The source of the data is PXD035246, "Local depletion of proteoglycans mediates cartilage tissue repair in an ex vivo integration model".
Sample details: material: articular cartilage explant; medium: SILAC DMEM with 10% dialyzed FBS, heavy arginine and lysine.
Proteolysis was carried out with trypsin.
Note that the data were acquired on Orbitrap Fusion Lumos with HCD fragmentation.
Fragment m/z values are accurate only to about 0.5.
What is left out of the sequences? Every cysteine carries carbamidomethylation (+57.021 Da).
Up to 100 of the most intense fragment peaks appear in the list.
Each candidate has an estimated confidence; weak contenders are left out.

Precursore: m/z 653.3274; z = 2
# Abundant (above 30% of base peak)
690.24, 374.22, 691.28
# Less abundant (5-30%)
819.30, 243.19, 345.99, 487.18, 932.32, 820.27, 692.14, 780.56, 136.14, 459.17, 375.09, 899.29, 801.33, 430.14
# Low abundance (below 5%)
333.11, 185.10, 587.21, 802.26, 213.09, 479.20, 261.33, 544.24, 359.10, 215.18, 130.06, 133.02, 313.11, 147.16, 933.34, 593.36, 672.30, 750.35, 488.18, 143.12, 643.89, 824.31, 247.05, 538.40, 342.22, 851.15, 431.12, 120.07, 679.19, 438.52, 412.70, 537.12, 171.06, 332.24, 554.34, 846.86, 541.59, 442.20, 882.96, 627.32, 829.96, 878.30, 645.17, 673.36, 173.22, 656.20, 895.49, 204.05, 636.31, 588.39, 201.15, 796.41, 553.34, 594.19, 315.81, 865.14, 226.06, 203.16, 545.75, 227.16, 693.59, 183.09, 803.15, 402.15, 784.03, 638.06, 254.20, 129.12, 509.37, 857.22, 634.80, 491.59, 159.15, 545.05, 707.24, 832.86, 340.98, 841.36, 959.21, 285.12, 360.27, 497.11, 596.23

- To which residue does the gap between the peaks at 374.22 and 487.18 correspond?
  The separation is 112.96, consistent with leucine or isoleucine (L/I) at residue mass 113.08.

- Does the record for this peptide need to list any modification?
  Yes. Present: cyclisation to pyroglutamate on the N-terminus.

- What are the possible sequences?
  (pyro)-QYVLEPNFANK - very strong

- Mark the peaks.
  120.07 imm. F; 130.06 y1-NH3; 243.19 y2-H2O; 247.05 a2; 345.99 a3 or y6²⁺; 374.22 b3; 375.09 b3 isotope; 459.17 a4; 479.20 y4; 487.18 b4; 488.18 b4 isotope; 690.24 y6; 691.28 y6 isotope; 801.33 y7-H2O; 819.30 y7; 820.27 y7 isotope; 932.32 y8; 933.34 y8 isotope

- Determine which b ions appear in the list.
  b3 and b4.

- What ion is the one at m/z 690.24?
  The peak at m/z 690.24 comes from y6, that is, the last 6 residues (PNFANK), charge 1+.

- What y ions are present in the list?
  y4, y6, y7 and y8.